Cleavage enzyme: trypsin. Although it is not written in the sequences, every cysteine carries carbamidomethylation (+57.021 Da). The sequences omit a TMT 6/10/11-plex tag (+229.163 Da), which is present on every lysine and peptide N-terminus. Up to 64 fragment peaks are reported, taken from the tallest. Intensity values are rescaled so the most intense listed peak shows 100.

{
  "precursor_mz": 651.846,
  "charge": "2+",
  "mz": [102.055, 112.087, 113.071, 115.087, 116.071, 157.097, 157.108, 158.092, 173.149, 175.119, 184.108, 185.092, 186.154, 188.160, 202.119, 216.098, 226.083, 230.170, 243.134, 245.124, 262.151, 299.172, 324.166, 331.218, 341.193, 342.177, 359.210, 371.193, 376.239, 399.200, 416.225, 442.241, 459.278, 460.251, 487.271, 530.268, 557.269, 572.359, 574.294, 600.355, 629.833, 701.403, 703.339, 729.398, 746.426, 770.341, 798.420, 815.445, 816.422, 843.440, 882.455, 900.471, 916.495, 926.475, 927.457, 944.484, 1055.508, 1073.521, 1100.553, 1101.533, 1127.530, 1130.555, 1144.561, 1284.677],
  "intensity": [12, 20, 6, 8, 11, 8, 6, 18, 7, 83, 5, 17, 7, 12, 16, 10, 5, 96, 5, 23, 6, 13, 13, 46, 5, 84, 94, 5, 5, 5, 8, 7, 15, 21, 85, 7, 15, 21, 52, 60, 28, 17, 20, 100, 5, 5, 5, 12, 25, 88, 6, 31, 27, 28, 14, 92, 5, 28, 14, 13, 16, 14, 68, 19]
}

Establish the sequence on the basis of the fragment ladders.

Charge 2+ and m/z 651.846 put the neutral mass of the precursor at 1301.677 Da.

y ladder (C-terminus first), start = water + proton (19.018):
y1 175.119: +156.101 = R
y2 262.151: +87.032 = S
y4 460.251: +198.100 = a gap that could be P + T
y5 574.294: +114.043 = N
y6 703.339: +129.045 = E
y7 816.422: +113.083 = L/I
Gap between the last y ion and the whole peptide (MH+): 486.26 = a gap that could be A + W, or C(+57.02) + P, or E + Q, after taking off the terminal +229.16

Stepping through the b ions from the N-terminus, beginning from a proton (1.007):
b1 359.210: +358.203 = E with the terminal +229.16
b2 487.271: +128.061 = Q
b3 600.355: +113.084 = L/I
b4 729.398: +129.043 = E
b5 843.440: +114.042 = N
b6 944.484: +101.044 = T
From the last b ion to the whole peptide (MH+, less water): 340.19 = a stretch of undetermined residues

Between the cleavages of b 944.484 and y 262.151, by the precursor mass: 97.06 = P

The matched peptide reads EQLENTPSR and has a calculated mass of 1301.678 Da. These steps cannot tell L from I.

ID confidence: high, 99%
Fragment matches:
mz,ion
175.119,y1
262.151,y2
460.251,y4
574.294,y5
703.339,y6
816.422,y7
359.210,b1
487.271,b2
600.355,b3
729.398,b4
843.440,b5
944.484,b6
157.108,y1-H2O
158.092,y1-NH3
245.124,y2-NH3
341.193,y3-H2O
342.177,y3-NH3
442.241,y4-H2O
557.269,y5-NH3
926.475,b6-H2O
927.457,b6-NH3
331.218,a1
459.278,a2
572.359,a3
701.403,a4
815.445,a5
916.495,a6
157.097,internal-PS-CO
185.092,internal-PS
216.098,internal-NT
243.134,internal-LE
371.193,internal-QLE
102.055,E immonium
112.087,R-NH3 immonium
230.170,whole tag